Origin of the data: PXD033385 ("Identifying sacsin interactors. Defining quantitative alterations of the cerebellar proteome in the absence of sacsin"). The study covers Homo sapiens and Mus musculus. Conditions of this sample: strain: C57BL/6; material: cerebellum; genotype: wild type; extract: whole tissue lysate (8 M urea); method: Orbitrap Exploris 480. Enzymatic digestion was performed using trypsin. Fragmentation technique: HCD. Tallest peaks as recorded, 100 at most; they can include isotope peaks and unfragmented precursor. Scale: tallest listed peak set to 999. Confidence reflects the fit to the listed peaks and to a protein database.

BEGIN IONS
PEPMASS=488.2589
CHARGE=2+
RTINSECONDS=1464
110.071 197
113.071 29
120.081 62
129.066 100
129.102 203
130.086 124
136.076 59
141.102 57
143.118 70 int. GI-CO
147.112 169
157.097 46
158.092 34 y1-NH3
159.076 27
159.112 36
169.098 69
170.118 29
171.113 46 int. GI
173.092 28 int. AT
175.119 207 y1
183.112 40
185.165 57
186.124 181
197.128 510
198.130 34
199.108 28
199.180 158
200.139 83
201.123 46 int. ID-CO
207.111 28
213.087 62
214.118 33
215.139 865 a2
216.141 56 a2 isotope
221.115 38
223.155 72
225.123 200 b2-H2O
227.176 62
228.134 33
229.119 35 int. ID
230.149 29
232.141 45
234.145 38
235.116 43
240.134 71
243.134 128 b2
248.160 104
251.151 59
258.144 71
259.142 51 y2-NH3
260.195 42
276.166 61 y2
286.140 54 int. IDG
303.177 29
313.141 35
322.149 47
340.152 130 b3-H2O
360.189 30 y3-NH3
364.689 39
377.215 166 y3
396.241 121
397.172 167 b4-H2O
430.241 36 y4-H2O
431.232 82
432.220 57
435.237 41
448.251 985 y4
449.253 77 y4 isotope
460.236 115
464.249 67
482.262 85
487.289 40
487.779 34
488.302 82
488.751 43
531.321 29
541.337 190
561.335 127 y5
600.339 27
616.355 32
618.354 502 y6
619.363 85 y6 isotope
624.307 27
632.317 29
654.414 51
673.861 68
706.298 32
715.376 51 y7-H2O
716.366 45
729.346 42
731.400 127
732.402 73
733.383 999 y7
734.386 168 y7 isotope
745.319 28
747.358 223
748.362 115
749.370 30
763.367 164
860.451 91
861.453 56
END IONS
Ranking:
  EIDGIATTR (99%)
PTMs: none | Molecular formula: C40H70N12O16 | Monoisotopic mass: 974.5033 Da | Error: -0.0 ppm | Protein match: Receptor-type tyrosine-protein phosphatase delta (Ptprd, Q64487) | Location: 369-377 | Measured neutral mass: 974.503 Da